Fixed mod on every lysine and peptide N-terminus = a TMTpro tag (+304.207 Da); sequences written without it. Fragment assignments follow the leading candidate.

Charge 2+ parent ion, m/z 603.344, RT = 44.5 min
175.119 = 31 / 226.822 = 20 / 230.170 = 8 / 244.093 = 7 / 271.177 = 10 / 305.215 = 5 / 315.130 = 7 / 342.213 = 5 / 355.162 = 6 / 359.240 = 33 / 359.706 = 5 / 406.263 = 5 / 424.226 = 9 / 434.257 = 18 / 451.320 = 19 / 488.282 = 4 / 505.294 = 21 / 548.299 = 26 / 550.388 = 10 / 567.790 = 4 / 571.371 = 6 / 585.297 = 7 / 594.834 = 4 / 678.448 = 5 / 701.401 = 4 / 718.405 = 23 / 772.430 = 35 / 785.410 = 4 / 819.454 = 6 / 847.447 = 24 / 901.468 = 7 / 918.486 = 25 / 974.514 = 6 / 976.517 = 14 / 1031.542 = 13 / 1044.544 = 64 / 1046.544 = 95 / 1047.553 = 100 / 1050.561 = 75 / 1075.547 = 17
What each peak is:
* 175.12 = y1
* 359.24 = y3
* 488.28 = y4
* 701.40 = y6
* 772.43 = y7
* 434.26 = b1
* 505.29 = b2
* 718.41 = b4
* 847.45 = b5
* 918.49 = b6
* 271.18 = y2-NH3
* 342.21 = y3-NH3
* 585.30 = y5-NH3
* 406.26 = a1
* 819.45 = a5
* 594.83 = p-NH3++
* 315.13 = internal-NEA
* 305.22 = whole tag
Leading candidate: EAVNEALR - very high
Chemical formula: C45[13C]7H89N13[15N]2O17 | Monoisotopic mass: 1204.6736 Da | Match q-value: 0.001 | Protein match: Chaperone protein ClpB (clpB, Q6MIV0) | Protein positions: 739-746 | Neutral mass: 1204.673 Da

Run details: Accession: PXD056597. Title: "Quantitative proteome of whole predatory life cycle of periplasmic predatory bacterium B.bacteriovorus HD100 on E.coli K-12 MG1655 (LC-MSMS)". The material is from Bdellovibrio bacteriovorus HD100. Sample conditions: strain: HD100 and K-12 MG1655; material: cell pellet; genotype: wild type; medium: Ca/HEPES buffer. The digestion used trypsin. What were the spectra measured on? Orbitrap Fusion Lumos.